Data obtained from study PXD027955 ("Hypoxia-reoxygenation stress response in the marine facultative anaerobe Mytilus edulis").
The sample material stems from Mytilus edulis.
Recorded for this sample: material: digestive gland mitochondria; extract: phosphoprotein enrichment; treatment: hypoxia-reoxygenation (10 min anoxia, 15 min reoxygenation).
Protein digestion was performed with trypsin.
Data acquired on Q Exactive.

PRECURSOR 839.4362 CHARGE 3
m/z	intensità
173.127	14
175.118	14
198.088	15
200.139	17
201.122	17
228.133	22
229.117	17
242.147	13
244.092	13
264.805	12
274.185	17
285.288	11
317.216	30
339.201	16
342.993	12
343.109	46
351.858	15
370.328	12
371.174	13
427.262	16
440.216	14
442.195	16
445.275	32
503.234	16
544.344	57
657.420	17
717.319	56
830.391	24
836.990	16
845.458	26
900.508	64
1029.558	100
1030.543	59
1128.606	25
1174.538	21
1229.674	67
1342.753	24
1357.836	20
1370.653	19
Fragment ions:
y_3	317.216
y_4	445.275
y_5	544.344
y_6	657.420
y_8	900.508
y_9	1029.558
y_10	1128.606
y_11	1229.674
y_12	1342.753
b_6	717.319
b_7	830.391
b_10	1174.538
y_4-H2O	427.262
b_3-H2O	371.174
b_12-H2O	1370.653
int TV-CO	173.127
int LN-CO	200.139
int TV	201.122
int LN	228.133
int VE	229.117
int QI	242.147
int DQ	244.092
Ranked matches:
#1 WTTDNVLNTEITVEDQIVQGLK 99%
Modified residues: none; Chemical formula: C110H178N28O39; Mass error: +2.5 ppm; Explained intensity: 67%; Source protein: VDAC2 (MEDL_32492, A0A8S3SPQ5); Organism: Mytilus edulis; Measured neutral mass: 2515.287 Da; Residues the ladder does not order: W1-V6, N8-E10, D15-Q16, G20-K22